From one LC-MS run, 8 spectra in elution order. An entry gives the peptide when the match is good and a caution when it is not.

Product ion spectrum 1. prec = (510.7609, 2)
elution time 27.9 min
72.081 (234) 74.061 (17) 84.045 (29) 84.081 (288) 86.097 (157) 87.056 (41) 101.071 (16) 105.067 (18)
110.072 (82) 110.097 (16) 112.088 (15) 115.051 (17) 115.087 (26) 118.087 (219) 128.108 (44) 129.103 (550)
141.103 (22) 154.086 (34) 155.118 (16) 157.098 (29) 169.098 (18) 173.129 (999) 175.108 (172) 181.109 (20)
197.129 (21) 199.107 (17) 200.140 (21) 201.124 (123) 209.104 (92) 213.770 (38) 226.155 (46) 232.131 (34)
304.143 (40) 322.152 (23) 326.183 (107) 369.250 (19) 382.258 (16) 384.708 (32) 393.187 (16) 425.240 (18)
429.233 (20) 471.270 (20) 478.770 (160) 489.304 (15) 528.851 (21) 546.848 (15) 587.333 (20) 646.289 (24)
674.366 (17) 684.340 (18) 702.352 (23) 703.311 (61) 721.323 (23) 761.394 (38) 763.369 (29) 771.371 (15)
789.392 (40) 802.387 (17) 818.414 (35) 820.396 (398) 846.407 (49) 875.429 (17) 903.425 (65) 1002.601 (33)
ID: SIGGRGSSSGGV (prob. 99%)
Elemental formula: C39H69N15O17; Explained intensity: 57%; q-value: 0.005; Source protein: Keratin, type II cytoskeletal 1 (KRT1, P04264); Precursor neutral mass: 1019.507 Da
Assignments:
118.09	y1
175.11	y2
232.13	y3
763.37	y9
820.40	y10
201.12	b2
471.27	b5
702.35	b8
789.39	b9
846.41	b10
903.43	b11
157.10	y2-H2O
802.39	y10-H2O
684.34	b8-H2O
771.37	b9-H2O
173.13	a2
761.39	a9
818.41	a10
87.06	int. GG-CO
115.05	int. GG
72.08	imm(V)
86.10	imm(L/I)
112.09	imm(R-NH3)

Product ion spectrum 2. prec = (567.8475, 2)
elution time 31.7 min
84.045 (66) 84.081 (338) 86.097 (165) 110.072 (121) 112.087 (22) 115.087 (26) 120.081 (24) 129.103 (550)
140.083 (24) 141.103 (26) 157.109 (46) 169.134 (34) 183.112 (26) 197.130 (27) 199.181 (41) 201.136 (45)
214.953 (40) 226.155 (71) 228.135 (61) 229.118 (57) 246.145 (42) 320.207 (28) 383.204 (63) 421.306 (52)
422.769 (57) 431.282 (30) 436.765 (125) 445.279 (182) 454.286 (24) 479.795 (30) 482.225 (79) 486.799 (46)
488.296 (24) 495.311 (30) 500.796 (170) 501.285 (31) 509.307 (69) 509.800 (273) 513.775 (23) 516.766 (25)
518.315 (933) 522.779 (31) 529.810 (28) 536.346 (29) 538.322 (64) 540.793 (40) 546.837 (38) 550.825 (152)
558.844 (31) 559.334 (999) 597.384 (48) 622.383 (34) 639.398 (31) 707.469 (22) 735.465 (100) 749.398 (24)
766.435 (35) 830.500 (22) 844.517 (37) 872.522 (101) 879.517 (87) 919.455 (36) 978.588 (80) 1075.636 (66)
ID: no reliable match
Precursor neutral mass: 1133.680 Da

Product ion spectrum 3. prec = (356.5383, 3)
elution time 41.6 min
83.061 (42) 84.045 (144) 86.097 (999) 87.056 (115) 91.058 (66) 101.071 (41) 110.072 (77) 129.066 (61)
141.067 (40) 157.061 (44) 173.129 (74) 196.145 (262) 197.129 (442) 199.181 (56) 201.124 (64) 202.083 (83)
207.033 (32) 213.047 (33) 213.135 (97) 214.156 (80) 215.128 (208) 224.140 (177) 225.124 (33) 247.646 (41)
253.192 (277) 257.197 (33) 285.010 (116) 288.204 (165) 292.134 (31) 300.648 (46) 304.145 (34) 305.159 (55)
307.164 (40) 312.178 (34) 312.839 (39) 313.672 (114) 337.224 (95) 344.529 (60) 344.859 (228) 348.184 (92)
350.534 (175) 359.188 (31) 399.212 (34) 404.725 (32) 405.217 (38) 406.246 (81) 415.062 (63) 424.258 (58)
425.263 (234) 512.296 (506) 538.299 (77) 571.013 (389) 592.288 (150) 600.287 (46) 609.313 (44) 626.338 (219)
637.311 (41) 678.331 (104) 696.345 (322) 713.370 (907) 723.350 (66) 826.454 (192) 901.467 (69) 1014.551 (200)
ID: QLLSNSHRL (prob. 99%)
Elemental formula: C45H78N16O14; Explained intensity: 60%; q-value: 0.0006; Source protein: FERM domain-containing protein 6 (FRMD6, Q96NE9); Precursor neutral mass: 1066.593 Da
Assignments:
288.20	y2
425.26	y3
213.14	y3(2+)
512.30	y4
626.34	y5
313.67	y5(2+)
713.37	y6
826.45	y7
247.65	y4-H2O(2+)
609.31	y5-NH3
305.16	y5-NH3(2+)
696.35	y6-NH3
348.18	y6-H2O(2+)
404.73	y7-H2O(2+)
405.22	y7-NH3(2+)
224.14	b2-H2O
225.12	b2-NH3
337.22	b3-H2O
424.26	b4-H2O
538.30	b5-H2O
101.07	a1
214.16	a2
350.53	precursor-H2O(3+)
173.13	int. LS-CO
201.12	int. LS
202.08	int. SN
84.05	imm(Q-NH3)
86.10	imm(L/I)
87.06	imm(N)
110.07	imm(H)

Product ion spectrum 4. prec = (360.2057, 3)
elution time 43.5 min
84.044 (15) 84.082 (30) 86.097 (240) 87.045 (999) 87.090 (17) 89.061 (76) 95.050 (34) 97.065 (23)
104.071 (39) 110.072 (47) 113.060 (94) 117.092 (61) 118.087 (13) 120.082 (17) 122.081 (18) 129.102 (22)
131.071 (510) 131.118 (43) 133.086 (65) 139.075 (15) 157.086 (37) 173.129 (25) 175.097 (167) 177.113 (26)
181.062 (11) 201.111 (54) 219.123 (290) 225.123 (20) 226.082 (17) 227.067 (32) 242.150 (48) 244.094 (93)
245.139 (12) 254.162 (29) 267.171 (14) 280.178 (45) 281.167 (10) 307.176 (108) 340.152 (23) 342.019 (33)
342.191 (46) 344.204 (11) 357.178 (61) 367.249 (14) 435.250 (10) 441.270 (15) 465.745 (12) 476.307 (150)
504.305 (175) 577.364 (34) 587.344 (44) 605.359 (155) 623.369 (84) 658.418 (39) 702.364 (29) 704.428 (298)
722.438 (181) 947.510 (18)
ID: LQDPRIHTV (prob. 80%) / other (prob. 20%)
Precursor neutral mass: 1077.595 Da
Assignments:
118.09	y1
722.44	y6
242.15	b2
357.18	b3
704.43	y6-H2O
947.51	y8-H2O
225.12	b2-NH3
340.15	b3-NH3
84.04	imm(Q-NH3)
86.10	imm(L/I)
110.07	imm(H)

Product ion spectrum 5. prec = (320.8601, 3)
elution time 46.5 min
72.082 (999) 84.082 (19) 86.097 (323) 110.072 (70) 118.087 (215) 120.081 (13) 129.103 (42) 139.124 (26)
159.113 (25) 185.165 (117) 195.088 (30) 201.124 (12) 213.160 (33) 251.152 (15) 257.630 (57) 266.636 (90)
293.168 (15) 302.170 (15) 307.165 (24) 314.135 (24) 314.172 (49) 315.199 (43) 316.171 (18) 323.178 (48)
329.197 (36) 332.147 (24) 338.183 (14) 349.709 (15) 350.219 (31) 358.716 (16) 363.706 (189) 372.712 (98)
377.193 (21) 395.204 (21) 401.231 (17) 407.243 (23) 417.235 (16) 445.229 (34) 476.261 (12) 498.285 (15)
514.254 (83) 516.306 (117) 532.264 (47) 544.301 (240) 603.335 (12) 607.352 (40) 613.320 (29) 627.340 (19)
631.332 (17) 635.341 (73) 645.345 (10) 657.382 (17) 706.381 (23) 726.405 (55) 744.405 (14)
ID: VLHGHISVV (prob. 99%)
Elemental formula: C44H73N13O11; Explained intensity: 74%; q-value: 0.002; Source protein: Ankyrin repeat and BTB/POZ domain-containing protein 2 (ABTB2, Q8N961); Precursor neutral mass: 959.558 Da
Assignments:
118.09	y1
213.16	b2
350.22	b3
407.24	b4
544.30	b5
657.38	b6
329.20	b6(2+)
744.41	b7
372.71	b7(2+)
726.41	b7-H2O
363.71	b7-H2O(2+)
185.17	a2
516.31	a5
195.09	int. HG
201.12	int. IS
251.15	int. LH
332.15	int. HGH
338.18	int. HIS
395.20	int. GHIS
445.23	int. LHGH
72.08	imm(V)
86.10	imm(L/I)
110.07	imm(H)

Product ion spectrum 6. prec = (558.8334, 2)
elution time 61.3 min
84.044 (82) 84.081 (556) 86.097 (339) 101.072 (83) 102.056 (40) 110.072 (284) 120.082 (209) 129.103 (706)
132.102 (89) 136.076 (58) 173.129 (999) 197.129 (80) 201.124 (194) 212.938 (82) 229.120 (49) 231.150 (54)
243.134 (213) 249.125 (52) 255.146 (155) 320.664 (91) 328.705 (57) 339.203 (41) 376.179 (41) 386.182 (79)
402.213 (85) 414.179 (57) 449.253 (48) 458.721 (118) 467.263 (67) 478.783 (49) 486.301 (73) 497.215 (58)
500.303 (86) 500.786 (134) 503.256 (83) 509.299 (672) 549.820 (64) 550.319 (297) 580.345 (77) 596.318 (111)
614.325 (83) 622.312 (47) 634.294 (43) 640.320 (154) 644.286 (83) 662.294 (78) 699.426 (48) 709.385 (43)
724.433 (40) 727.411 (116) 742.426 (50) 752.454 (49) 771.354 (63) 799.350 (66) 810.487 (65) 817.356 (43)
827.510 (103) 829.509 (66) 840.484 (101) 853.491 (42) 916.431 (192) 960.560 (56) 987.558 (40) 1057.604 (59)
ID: RMLVRLTEV (prob. 90%)
Elemental formula: C48H89N15O13S; Explained intensity: 15%; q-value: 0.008; Source protein: Protein GREB1 (GREB1, Q4ZG55); Precursor neutral mass: 1115.652 Da
Assignments:
829.51	y7
960.56	y8
500.30	b4
328.71	b5(2+)
229.12	y2-H2O
752.45	b6-NH3
853.49	b7-NH3
549.82	precursor-H2O(2+)
550.32	precursor-NH3(2+)
84.04	imm(E-H2O)
86.10	imm(L/I)
102.06	imm(E)

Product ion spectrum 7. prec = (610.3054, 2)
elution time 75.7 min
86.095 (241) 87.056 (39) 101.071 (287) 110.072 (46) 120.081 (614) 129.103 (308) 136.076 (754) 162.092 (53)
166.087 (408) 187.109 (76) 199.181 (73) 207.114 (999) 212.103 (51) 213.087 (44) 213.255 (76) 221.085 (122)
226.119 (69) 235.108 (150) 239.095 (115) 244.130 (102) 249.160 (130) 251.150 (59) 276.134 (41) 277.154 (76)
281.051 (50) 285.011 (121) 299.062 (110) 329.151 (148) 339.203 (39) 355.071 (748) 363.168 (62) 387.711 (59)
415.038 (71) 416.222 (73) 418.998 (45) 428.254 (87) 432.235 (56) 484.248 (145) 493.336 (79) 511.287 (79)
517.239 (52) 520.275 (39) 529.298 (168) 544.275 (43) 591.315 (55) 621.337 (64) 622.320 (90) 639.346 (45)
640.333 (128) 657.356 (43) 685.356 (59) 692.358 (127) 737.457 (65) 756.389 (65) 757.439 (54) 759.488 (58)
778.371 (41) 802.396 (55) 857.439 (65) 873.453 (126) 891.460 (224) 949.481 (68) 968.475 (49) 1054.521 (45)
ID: SFQTADKLYF (prob. 99%)
Elemental formula: C58H82N12O17; Explained intensity: 57%; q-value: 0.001; Source protein: Serine/threonine-protein kinase Sgk1 (SGK1, O00141); Precursor neutral mass: 1218.596 Da
Assignments:
166.09	y1
329.15	y2
685.36	y5
756.39	y6
857.44	y7
235.11	b2
363.17	b3
778.37	b7
891.46	b8
1054.52	b9
968.48	y8-NH3
484.25	y8-H2O(2+)
517.24	b5-H2O
873.45	b8-H2O
207.11	a2
244.13	int. DK
249.16	int. LY-CO
276.13	int. FQ
277.15	int. LY
428.25	int. ADKL
520.28	int. DKLY
86.10	imm(L/I)
101.07	imm(Q)
120.08	imm(F)
136.08	imm(Y)

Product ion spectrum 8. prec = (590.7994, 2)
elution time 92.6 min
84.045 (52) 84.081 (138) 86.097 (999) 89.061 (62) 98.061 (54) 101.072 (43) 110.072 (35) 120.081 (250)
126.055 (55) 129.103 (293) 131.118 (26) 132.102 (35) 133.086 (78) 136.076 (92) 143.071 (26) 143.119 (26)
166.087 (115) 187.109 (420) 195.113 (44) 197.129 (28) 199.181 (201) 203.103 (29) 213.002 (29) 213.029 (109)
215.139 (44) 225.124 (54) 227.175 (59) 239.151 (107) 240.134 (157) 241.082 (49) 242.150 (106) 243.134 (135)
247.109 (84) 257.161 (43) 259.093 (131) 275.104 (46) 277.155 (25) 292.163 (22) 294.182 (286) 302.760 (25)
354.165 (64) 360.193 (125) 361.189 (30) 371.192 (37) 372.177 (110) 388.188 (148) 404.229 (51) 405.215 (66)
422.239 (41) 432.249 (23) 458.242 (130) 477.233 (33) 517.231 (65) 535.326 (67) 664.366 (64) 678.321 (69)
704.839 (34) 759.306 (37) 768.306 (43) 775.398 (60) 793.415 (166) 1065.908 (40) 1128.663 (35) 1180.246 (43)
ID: [-17.0265]-QYIEELQKF (prob. 99%)
Elemental formula: C56H81N11O17; Explained intensity: 61%; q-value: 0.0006; Source protein: Ras-specific guanine nucleotide-releasing factor RalGPS2 (RALGPS2, Q86X27); Precursor neutral mass: 1179.584 Da
Assignments:
166.09	y1
294.18	y2
422.24	y3
535.33	y4
664.37	y5
793.42	y6
275.10	b2
388.19	b3
517.23	b4
277.16	y2-NH3
404.23	y3-H2O
405.22	y3-NH3
775.40	y6-H2O
84.05	a1
247.11	a2
360.19	a3
215.14	int. IE-CO
225.12	int. IE-H2O
241.08	int. EE-H2O
242.15	int. LQ
243.13	int. IE
257.16	int. QK
259.09	int. EE
354.17	int. IEE-H2O
371.19	int. ELQ
372.18	int. IEE
84.08	imm(K-NH3)
86.10	imm(L/I)
101.07	imm(Q)
120.08	imm(F)
136.08	imm(Y)

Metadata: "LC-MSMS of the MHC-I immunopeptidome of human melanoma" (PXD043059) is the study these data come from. The sample was obtained from Homo sapiens. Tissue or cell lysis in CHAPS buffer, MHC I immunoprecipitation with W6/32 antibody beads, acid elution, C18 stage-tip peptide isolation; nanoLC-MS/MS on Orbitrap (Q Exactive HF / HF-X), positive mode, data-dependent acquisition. No protease was used to prepare these peptides.